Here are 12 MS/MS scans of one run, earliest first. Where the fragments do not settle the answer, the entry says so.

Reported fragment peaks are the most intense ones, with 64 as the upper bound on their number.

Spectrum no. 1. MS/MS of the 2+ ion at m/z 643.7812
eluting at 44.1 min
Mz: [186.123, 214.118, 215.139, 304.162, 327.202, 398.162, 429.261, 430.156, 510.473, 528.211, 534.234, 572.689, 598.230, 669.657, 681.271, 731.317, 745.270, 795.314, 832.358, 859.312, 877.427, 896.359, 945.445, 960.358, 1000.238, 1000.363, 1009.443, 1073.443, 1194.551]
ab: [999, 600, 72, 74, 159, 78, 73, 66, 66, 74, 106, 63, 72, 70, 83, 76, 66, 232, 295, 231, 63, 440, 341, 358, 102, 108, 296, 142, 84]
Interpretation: NVITNM[Oxidation]MM[Dioxidation]ER
Reliability: 50%
Alternative assignments: NVITNM[Oxidation]M[Dioxidation]MER - 40%
Too few site-determining ions to place the modification firmly.
Protein's organism: Chlorobaculum tepidum
Measured neutral mass: 1285.548 Da
Identified fragments (top candidate): a2 (186.123), b2 (214.118), internal-IT (215.139), y2 (304.162), b3 (327.202), y6-CH4SO^2 (398.162), y6^2 (430.156), y4 (598.230), y5-CH4SO (681.271), y5 (745.270), y6-CH4SO (795.314), y6 (859.312), y7-CH4SO (896.359), y7 (960.358), y8-CH4SO (1009.443), y8 (1073.443)

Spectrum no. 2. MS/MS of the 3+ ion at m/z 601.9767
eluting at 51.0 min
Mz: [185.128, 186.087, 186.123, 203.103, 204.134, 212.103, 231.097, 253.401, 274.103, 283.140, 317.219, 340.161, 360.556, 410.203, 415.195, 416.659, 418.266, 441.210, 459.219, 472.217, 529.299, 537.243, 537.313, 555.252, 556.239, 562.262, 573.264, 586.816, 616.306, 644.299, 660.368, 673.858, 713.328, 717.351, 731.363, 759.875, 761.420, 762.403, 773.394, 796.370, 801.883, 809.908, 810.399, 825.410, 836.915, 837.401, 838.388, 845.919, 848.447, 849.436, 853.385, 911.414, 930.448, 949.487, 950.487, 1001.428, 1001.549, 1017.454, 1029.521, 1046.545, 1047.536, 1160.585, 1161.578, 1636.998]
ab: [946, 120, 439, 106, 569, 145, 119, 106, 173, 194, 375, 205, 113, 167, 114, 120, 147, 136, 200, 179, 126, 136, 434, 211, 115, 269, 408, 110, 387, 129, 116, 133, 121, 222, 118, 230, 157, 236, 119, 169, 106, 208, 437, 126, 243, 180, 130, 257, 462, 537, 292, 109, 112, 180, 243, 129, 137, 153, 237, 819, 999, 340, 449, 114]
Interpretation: LATGDGKN[Deamidated]PTSTNQTLGK
Reliability: 65%
Alternative assignments: LATGDGKNPTSTN[Deamidated]QTLGK - 10%
Too few site-determining ions to place the modification firmly.
Measured neutral mass: 1802.908 Da
Identified fragments (top candidate): b2 (185.128), y2-H2O (186.123), y2 (204.134), internal-TGD (274.103), y3 (317.219), y4 (418.266), y5-NH3 (529.299), y6 (660.368), y14^2 (731.363), y15^2 (759.875), y7 (761.420), y16-NH3^2 (801.883), y16^2 (810.399), y17-H2O^2 (836.915), b9-NH3 (838.388), y17^2 (845.919), y8 (848.447), y9 (949.487), y10-NH3 (1029.521), y10 (1046.545), y11 (1161.578)

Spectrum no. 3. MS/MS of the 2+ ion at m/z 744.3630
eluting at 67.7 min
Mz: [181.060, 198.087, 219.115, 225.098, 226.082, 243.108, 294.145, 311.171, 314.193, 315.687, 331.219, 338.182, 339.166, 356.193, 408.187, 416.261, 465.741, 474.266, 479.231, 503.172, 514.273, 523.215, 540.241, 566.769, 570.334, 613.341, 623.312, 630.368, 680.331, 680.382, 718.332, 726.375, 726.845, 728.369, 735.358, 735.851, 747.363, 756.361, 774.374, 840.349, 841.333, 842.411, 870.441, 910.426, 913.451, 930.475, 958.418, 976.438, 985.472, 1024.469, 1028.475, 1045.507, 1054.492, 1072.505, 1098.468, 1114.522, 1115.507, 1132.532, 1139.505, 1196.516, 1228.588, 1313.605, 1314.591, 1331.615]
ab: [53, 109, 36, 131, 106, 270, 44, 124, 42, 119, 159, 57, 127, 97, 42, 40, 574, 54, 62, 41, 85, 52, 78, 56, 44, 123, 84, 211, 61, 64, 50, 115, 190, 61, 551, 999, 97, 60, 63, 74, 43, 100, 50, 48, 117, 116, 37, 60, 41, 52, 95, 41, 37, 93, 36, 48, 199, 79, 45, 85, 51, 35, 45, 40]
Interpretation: QNISDANDVAERR
Reliability: 99%
Calculated mass: 1486.7124 Da
Protein's organism: Chlorobaculum tepidum
Measured neutral mass: 1486.711 Da
Identified fragments: b2-H2O (225.098), b2-NH3 (226.082), b2 (243.108), y2-NH3 (314.193), y2 (331.219), b3-H2O (338.182), b3-NH3 (339.166), b3 (356.193), y8^2 (465.741), y4-NH3 (514.273), b5-H2O (540.241), y10^2 (566.769), y5-NH3 (613.341), y11^2 (623.312), y5 (630.368), y12^2 (680.331), y6-NH3 (728.369), p-H2O^2 (735.358), p-NH3^2 (735.851), b8-H2O (840.349), b8-NH3 (841.333), y7-NH3 (842.411), y8-NH3 (913.451), y8 (930.475), y9 (1045.507), y10-H2O (1114.522), y10-NH3 (1115.507), y10 (1132.532), b11-H2O (1139.505), y11-NH3 (1228.588), b12 (1313.605)

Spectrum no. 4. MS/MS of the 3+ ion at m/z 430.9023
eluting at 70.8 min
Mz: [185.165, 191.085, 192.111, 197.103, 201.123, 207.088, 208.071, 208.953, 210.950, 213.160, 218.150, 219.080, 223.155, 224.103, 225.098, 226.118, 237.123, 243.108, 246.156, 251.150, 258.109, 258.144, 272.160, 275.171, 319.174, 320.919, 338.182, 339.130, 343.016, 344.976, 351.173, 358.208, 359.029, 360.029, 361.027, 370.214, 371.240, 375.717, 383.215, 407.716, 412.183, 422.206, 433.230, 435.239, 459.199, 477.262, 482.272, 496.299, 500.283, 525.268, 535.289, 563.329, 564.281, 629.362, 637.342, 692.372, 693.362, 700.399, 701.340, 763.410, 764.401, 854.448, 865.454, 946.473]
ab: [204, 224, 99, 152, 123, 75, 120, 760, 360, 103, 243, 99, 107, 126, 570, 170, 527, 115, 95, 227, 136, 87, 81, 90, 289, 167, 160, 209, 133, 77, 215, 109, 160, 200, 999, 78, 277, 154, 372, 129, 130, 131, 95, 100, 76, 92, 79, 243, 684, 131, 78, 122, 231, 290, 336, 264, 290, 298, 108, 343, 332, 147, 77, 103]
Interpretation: SHLVDDKIHAR
Reliability: 99%
Calculated mass: 1289.6840 Da
Protein's organism: Chlorobaculum tepidum
Measured neutral mass: 1289.685 Da
Identified fragments: y3^2 (192.111), a2 (197.103), b2-H2O (207.088), b2 (225.098), y2 (246.156), b3 (338.182), y6^2 (370.214), y3 (383.215), y8^2 (477.262), y4 (496.299), y7 (854.448)

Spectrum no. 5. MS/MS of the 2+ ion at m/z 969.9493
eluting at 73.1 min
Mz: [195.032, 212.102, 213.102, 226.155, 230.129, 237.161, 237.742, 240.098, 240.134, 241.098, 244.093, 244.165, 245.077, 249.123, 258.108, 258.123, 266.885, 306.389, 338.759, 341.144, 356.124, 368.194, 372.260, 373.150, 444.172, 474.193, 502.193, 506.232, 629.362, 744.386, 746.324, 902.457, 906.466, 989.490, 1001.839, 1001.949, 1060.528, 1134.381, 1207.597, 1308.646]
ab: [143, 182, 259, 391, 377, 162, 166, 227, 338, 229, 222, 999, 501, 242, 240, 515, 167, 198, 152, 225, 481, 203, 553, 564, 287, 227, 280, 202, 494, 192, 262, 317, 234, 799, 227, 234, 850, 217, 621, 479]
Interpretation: WADEQTFASSADQEKPK picked at isotope +1
Reliability: 99%
Calculated mass: 1936.8803 Da
Protein's organism: Chlorobaculum tepidum
Measured neutral mass: 1937.884 Da (M+1 peak)
Identified fragments: y2-H2O (226.155), a2 (230.129), internal-EQ-H2O (240.098), internal-DQ (244.093), y2 (244.165), internal-DE (245.077), internal-TF (249.123), internal-EQ (258.108), b2 (258.123), y3 (372.260), b3 (373.150), internal-ADEQ (444.172), b4 (502.193), y5 (629.362), y6 (744.386), y8 (902.457), y9 (989.490), y10 (1060.528), y11 (1207.597), y12 (1308.646)

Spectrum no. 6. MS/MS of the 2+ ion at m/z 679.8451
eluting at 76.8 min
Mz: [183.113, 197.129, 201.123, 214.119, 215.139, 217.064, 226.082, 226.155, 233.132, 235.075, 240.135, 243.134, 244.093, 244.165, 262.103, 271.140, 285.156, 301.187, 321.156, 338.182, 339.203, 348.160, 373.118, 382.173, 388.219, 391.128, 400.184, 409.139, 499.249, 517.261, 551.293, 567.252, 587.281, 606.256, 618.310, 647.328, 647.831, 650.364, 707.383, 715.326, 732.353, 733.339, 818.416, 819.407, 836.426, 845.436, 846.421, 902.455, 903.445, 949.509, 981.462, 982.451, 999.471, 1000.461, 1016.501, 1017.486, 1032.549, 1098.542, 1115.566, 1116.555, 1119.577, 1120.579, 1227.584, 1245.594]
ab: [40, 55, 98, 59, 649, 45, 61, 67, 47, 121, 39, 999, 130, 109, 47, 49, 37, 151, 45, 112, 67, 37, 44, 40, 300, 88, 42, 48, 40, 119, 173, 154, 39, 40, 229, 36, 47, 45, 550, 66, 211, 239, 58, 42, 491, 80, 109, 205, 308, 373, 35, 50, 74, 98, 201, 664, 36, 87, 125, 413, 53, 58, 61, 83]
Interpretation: IEVN[Deamidated]GLNTESGPK
Reliability: 85%
Alternative assignments: IEVNGLN[Deamidated]TESGPK - 10%
Too few site-determining ions to place the modification firmly.
Calculated mass: 1357.6725 Da
Protein's organism: Chlorobaculum tepidum
Measured neutral mass: 1357.676 Da
Identified fragments (top candidate): a2 (215.139), y2-H2O (226.155), b2 (243.134), y2 (244.165), internal-GLN (285.156), y3 (301.187), y4 (388.219), internal-N[Deamidated]GLN (400.184), y5-H2O (499.249), y5 (517.261), y6 (618.310), y7-NH3 (715.326), y7 (732.353), y8 (845.436), y9 (902.455), y10-H2O (999.471), y10-NH3 (1000.461), y10 (1017.486), y11-H2O (1098.542), y11 (1116.555), y12-H2O (1227.584), y12 (1245.594)

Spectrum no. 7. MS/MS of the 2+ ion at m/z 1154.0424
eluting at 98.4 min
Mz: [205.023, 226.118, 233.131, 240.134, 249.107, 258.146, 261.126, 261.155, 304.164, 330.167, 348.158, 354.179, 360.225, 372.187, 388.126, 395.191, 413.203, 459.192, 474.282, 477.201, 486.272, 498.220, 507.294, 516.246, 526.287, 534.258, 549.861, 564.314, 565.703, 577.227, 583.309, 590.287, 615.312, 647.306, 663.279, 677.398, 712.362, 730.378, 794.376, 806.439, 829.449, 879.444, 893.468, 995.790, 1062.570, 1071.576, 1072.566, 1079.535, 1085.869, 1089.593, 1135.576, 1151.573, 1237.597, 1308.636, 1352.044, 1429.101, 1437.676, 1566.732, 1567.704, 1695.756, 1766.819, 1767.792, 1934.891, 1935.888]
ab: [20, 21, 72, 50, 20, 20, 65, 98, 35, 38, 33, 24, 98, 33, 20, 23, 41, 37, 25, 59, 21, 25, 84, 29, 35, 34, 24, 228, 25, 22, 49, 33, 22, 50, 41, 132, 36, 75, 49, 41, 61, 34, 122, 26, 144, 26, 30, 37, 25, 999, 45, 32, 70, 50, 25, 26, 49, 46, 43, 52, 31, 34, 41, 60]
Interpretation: EKNPAAEEEASAAENQYWIR picked at isotope +1
Reliability: 90%
Calculated mass: 2305.0611 Da
Protein's organism: Chlorobaculum tepidum
Measured neutral mass: 2306.070 Da (M+1 peak)
Identified fragments: b2-H2O (240.134), b2 (258.146), b3-H2O (354.179), b3 (372.187), y3 (474.282), y6 (879.444), y8 (1079.535), y10 (1237.597), y11 (1308.636), y12 (1437.676), y13 (1566.732), y14 (1695.756), y15 (1766.819), y17 (1934.891), y17 iso1 (1935.888)

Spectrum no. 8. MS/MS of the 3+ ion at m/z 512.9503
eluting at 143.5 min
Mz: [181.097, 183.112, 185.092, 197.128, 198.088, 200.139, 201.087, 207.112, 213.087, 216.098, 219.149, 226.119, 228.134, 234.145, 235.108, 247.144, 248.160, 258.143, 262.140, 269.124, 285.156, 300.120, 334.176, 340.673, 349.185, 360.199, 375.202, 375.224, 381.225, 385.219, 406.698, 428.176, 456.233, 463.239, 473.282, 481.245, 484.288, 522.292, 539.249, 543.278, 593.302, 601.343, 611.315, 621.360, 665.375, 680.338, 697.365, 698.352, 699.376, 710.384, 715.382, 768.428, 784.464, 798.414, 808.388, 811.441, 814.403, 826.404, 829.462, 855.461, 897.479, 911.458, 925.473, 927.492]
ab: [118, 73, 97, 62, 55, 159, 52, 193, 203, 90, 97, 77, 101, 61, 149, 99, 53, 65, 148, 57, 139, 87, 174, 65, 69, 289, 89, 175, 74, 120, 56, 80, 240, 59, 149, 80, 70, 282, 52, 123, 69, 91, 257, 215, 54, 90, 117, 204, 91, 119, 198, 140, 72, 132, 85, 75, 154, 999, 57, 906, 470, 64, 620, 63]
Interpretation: AVNLFYLNQLGQR picked at isotope +1
Reliability: 90%
Calculated mass: 1534.8256 Da
Protein's organism: Chlorobaculum tepidum
Measured neutral mass: 1535.829 Da (M+1 peak)
Identified fragments: b3 (285.156), y3 (360.199), y4 (473.282), y5 (601.343), y6-NH3 (698.352), y6 (715.382), y7-NH3 (811.441)

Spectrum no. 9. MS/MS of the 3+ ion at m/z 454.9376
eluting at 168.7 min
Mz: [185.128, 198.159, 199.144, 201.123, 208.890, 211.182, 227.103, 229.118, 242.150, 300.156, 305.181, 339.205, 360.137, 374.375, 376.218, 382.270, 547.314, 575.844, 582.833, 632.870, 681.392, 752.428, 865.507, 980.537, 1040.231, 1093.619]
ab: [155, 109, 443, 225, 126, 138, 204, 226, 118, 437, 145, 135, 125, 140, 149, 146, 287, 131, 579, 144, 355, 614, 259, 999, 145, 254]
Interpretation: no reliable match
Measured neutral mass: 1361.791 Da

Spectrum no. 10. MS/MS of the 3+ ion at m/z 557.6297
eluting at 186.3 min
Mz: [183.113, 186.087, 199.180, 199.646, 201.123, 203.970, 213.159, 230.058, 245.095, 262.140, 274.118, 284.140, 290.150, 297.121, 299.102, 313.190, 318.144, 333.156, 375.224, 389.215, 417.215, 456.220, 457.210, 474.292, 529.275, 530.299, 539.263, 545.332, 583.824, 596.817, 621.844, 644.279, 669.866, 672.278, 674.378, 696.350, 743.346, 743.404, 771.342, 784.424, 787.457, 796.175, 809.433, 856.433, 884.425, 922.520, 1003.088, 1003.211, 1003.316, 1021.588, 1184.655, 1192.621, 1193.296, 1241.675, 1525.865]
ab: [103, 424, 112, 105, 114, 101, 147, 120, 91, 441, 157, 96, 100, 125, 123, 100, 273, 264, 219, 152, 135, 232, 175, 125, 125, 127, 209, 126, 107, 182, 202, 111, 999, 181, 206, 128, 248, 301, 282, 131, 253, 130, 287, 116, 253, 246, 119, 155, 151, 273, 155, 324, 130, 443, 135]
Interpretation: NAFPGYVLIEAVLDK plus a sodium ion in place of a proton (+21.982 Da), site not determined
Reliability: 90%
Protein's organism: Chlorobaculum tepidum
Measured neutral mass: 1669.867 Da
Identified fragments: b2 (186.087), internal-VL (213.159), y2 (262.140), internal-PGY (318.144), b3 (333.156), y3 (375.224), internal-PGYV (417.215), y4 (474.292), internal-PGYVL (530.299), y5 (545.332), y10-H2O^2 (583.824), y12^2 (669.866), y6 (696.350), y13^2 (743.404), y7 (809.433), y8 (922.520), y9 (1021.588), y10 (1184.655), y11 (1241.675)

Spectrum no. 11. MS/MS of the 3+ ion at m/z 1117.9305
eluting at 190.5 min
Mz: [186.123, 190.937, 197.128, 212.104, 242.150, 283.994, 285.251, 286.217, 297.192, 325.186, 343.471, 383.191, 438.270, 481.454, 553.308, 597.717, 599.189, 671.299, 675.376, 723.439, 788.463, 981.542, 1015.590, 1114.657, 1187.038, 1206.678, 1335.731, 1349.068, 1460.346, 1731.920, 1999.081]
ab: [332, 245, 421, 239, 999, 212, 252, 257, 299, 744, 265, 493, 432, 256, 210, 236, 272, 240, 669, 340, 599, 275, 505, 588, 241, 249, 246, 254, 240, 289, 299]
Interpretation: AGIMPGGLITAINGSPVADWSEVVNIISANAGKK picked at isotope +1
Reliability: 50%
Alternative assignments: AGIMPGGLITAIN[Deamidated]GSPVADWSEVVNIISANAGKK - 10%
Either deamidation, or the instrument picked a heavier isotope.
Measured neutral mass: 3350.770 Da (M+1 peak)
Identified fragments (top candidate): internal-PGG (212.104), b3 (242.150), internal-PGGL (325.186), internal-PVAD (383.191), internal-PGGLI (438.270), y7 (675.376), y8 (788.463), y10 (1015.590), y11 (1114.657)

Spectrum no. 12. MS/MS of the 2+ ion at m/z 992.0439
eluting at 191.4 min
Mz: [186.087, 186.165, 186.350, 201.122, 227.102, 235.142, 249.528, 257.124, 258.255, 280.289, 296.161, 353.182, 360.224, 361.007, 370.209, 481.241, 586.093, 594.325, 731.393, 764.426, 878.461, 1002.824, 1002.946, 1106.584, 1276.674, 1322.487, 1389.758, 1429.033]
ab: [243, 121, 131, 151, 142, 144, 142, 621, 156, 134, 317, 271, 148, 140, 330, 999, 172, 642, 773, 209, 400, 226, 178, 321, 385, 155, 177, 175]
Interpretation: [Glu->pyro-Glu]-ELAGQLIGLLDFPEGTVTK
Reliability: 75%
Measured neutral mass: 1982.073 Da
Identified fragments: internal-GQ (186.087), internal-TV (201.122), internal-PE (227.102), internal-AGQ (257.124), b3 (296.161), b4 (353.182), internal-LAGQ (370.209), b5 (481.241), b6 (594.325), y7 (731.393), b8 (764.426), y8 (878.461), y12 (1276.674), y13 (1389.758)

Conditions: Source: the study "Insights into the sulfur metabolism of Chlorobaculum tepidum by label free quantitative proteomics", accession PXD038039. Derived from Chlorobaculum tepidum TLS. Protease: trypsin. MS2 fragmentation method: HCD.